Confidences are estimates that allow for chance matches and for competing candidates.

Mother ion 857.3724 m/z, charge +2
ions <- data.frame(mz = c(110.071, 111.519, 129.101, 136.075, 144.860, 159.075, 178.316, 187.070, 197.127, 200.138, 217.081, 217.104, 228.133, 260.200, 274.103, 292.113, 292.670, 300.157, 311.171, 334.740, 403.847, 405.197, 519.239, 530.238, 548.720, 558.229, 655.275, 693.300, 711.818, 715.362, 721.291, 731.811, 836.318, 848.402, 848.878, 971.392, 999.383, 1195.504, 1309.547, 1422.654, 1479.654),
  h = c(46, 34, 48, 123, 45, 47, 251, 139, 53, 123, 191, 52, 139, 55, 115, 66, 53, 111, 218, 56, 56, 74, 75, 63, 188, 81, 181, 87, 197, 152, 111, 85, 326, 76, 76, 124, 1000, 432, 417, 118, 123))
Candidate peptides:
1. AYEGHYDYPVNLGES, probability 99%
Mods: none
Calculated mass: 1712.7318 Da
Precursor error: -0.9 ppm
Explained intensity: 85%
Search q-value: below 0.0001
Neutral mass: 1712.730 Da
Specificity: one end was not made by the enzyme
Assigned peaks: imm H 110.07; imm Y 136.08; internal EG-CO 159.08; internal EG 187.07; internal PV 197.13; internal NL-CO 200.14; y2-H2O 217.08; internal NL 228.13; y3-H2O 274.10; y3 292.11; internal LGE 300.16; internal PVN 311.17; y4 405.20; y5 519.24; a5 530.24; b9^2 548.72; b5 558.23; b11^2 655.28; a6 693.30; b12^2 711.82; y7 715.36; b6 721.29; b13-NH3^2 731.81; b7 836.32; a8 971.39; b8 999.38; b10 1195.50; b11 1309.55; b13 1479.65

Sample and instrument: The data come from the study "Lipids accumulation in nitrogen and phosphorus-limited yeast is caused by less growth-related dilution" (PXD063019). Species listed for the study: Yarrowia lipolytica and Rhodotorula toruloides. Proteins were subjected to digestion with trypsin. Fragmentation was carried out by HCD.